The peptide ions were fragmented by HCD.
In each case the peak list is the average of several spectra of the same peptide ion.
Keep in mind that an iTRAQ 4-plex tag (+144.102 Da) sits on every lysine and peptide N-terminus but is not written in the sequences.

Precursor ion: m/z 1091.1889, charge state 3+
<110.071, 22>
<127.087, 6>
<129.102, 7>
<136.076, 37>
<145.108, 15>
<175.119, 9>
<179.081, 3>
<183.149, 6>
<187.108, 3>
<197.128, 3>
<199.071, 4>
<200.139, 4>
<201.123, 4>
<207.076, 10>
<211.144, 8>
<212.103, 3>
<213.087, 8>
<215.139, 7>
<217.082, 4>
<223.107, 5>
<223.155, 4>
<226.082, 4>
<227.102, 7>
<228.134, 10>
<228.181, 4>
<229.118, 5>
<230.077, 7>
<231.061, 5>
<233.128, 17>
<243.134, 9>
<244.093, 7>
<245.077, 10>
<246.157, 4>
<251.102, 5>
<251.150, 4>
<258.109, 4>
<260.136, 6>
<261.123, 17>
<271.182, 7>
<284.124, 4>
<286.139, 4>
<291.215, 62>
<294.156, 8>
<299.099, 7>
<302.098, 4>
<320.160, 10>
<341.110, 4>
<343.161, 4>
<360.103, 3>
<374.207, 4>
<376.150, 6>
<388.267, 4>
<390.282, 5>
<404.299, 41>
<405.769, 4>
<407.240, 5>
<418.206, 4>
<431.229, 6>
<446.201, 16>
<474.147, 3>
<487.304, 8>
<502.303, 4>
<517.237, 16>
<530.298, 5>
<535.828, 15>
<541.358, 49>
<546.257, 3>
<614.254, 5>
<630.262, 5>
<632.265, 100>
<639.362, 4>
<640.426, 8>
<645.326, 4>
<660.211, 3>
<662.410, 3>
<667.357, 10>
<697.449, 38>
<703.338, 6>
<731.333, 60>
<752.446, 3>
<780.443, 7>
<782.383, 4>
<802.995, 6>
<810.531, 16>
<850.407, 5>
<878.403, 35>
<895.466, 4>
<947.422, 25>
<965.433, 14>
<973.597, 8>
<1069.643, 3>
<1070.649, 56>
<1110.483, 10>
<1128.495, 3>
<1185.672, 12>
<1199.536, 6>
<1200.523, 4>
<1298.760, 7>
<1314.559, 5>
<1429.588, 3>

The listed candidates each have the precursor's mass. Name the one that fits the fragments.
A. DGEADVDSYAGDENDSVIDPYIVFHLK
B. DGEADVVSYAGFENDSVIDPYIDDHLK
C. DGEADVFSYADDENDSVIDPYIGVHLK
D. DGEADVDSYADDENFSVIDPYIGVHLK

C, sequence DGEADVFSYADDENDSVIDPYIGVHLK.

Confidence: high
Fragment annotation: 110.07 [immonium H]; 136.08 [immonium Y]; 145.11 [cleaved tag]; 187.11 [int(SV)]; 201.12 [int(ID-CO)]; 213.09 [int(DP)]; 217.08 [int(DE-CO)]; 223.11 [int(SY-CO)]; 223.16 [int(HL-CO)]; 226.08 [int(EN-H2O)]; 229.12 [int(ID)]; 230.08 [int(ND)]; 231.06 [int(DD)]; 233.13 [int(PY-CO)]; 244.09 [int(EN)]; 245.08 [int(DE)]; 251.10 [int(SY)]; 251.15 [int(HL)]; 258.11 [int(GEA)]; 260.14 [b1]; 261.12 [int(PY)]; 271.18 [y3++]; 286.14 [int(ADV)]; 291.22 [y1]; 294.16 [int(GVH)]; 302.10 [int(ADD)]; 360.10 [int(DDE)]; 374.21 [int(PYI)]; 376.15 [int(DPY)]; 404.30 [y2]; 405.77 [y6++]; 407.24 [int(IGVH)]; 418.21 [a3]; 431.23 [int(PYIG)]; 446.20 [b3]; 474.15 [int(DDEN)]; 487.30 [y7++]; 517.24 [b4]; 530.30 [int(PYIGV)]; 535.83 [y8++]; 541.36 [y3]; 614.25 [b5-H2O]; 632.27 [b5]; 640.43 [y4]; 667.36 [int(PYIGVH)]; 697.45 [y5]; 703.34 [a6]; 731.33 [b6]; 810.53 [y6]; 850.41 [a7]; 878.40 [b7]; 947.42 [b8-H2O]; 965.43 [b8]; 973.60 [y7]; 1070.65 [y8]; 1110.48 [b9-H2O]; 1128.50 [b9]; 1185.67 [y9]; 1199.54 [b10]; 1200.52 [b10 iso1]; 1298.76 [y10]; 1314.56 [b11]; 1429.59 [b12]